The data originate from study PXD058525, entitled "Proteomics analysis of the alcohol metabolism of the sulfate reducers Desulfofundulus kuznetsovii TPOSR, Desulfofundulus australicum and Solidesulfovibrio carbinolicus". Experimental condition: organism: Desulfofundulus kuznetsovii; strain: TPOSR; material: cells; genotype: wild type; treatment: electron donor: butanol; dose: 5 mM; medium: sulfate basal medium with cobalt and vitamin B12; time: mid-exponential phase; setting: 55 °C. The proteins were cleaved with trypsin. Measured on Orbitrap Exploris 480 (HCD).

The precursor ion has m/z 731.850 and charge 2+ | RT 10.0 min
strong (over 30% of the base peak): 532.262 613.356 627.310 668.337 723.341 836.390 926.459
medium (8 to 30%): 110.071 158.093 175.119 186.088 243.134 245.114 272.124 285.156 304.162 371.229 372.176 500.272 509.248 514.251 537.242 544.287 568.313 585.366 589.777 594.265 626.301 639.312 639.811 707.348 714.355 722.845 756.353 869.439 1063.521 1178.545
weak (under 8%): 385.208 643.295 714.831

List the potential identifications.
NAVDHGIEPPEER
Confidence in the match: 0.99
Alternatives: none found

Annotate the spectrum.
175.119 (y1) | 304.162 (y2) | 627.310 (y5) | 756.353 (y6) | 869.439 (y7) | 926.459 (y8) | 1063.521 (y9) | 532.262 (y9(2+)) | 1178.545 (y10) | 589.777 (y10(2+)) | 639.312 (y11(2+)) | 186.088 (b2) | 285.156 (b3) | 537.242 (b5) | 594.265 (b6) | 707.348 (b7) | 836.390 (b8) | 158.093 (a2) | 509.248 (a5) | 722.845 (parent-H2O(2+)) | 723.341 (parent-NH3(2+)) | 243.134 (int(IE)) | 110.071 (imm H) | 639.811 (y11(2+)+i)

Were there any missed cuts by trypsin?
Missed cleavages: none.

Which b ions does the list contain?
b2, b3, b5, b6, b7 and b8.

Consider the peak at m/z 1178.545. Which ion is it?
At m/z 1178.545 the ion is y10, which denotes the last 10 residues (DHGIEPPEER), charge 1+.

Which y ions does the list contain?
y1, y2, y5, y6, y7, y8, y9, y10 and y11.